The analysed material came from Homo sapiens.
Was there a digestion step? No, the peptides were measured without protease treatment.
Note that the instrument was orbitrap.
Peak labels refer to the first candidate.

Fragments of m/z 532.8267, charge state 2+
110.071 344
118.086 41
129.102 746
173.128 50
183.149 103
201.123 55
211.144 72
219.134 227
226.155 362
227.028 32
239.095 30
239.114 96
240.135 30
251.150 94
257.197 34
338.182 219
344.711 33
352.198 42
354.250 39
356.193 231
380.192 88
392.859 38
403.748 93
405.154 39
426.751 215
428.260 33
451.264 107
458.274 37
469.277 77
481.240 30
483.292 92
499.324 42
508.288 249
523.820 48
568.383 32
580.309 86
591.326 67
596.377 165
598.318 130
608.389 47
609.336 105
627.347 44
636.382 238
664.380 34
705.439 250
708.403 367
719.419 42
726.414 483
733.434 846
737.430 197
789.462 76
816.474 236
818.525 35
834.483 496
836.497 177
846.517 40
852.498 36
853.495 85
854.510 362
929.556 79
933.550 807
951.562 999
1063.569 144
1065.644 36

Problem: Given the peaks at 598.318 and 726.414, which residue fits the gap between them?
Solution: The gap comes to 128.096. The residue that fits is lysine (K), residue mass 128.095.

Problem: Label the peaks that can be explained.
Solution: 110.071 [Imm-H] | 118.086 [y1] | 183.149 [a2] | 201.123 [y2-H2O] | 211.144 [b2] | 219.134 [y2] | 226.155 [internal PK] | 239.114 [internal HT] | 251.150 [internal IH] | 257.197 [internal KK] | 338.182 [y3-H2O] | 352.198 [internal IHT] | 354.250 [internal PKK] | 356.193 [y3] | 380.192 [internal EIH] | 451.264 [y4-H2O] | 469.277 [y4] | 481.240 [internal EIHT] | 483.292 [internal PKKE] | 499.324 [internal KKEI] | 508.288 [internal KEIH] | 523.820 [p-H2O²⁺] | 568.383 [a5] | 580.309 [y5-H2O] | 596.377 [b5] | 598.318 [y5] | 708.403 [y6-H2O] | 726.414 [y6] | 733.434 [internal PKKEIH] | 818.525 [a7] | 836.497 [y7-H2O] | 846.517 [b7] | 854.510 [y7] | 929.556 [b8-H2O] | 933.550 [y8-H2O] | 951.562 [y8]

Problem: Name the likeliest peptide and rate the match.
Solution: IPKKEIHTV 99%

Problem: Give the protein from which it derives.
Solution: Serine/threonine-protein phosphatase 2A activator (PTPA, Q15257), residues 25 to 33.